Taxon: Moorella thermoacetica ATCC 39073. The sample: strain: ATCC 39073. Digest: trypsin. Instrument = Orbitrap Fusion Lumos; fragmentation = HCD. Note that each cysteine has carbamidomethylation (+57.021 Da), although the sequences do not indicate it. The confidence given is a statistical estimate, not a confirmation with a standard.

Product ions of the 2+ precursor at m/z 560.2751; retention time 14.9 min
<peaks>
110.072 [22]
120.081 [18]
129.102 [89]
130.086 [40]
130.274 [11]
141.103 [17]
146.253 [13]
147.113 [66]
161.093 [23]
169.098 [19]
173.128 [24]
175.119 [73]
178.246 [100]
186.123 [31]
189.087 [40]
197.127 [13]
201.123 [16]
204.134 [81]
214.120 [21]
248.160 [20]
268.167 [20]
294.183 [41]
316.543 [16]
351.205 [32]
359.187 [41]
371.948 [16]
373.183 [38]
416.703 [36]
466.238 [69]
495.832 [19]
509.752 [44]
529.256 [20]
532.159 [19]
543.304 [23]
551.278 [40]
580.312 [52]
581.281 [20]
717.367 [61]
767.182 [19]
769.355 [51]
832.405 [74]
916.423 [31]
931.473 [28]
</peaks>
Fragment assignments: 147.113 y1+; 204.134 y2+; 351.205 y3+; 580.312 y6+; 717.367 y7+; 359.187 y7++; 832.405 y8+; 416.703 y8++; 931.473 y9+; 466.238 y9++; 509.752 y10++; 189.087 b2+; 769.355 b8+; 916.423 b9+; 129.102 y1-H2O+; 130.086 y1-NH3+; 186.123 y2-H2O+; 161.093 a2+; 551.278 parent-H2O++; 110.072 immonium H; 120.081 immonium F
Putative IDs:
  TSVDHGTAFGK (confidence 99%)
Elemental formula: C48H74N14O17 | Monoisotopic mass: 1118.5356 Da | Error: +0.0 ppm | Intensity explained: 63% | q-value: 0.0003 | Precursor neutral mass: 1118.536 Da